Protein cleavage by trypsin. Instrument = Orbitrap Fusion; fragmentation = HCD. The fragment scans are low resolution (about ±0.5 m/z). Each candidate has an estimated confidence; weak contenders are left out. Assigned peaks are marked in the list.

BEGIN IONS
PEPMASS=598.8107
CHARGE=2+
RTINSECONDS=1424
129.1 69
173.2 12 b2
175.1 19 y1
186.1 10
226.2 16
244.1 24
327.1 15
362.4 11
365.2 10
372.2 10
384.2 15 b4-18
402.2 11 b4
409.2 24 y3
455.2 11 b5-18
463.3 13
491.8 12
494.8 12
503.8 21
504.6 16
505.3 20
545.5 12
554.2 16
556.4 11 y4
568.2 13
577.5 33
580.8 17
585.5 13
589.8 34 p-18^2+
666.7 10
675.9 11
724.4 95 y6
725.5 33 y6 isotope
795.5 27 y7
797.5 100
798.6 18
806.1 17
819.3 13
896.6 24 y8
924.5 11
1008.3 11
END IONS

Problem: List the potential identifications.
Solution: TAQTAPAFPHR 99%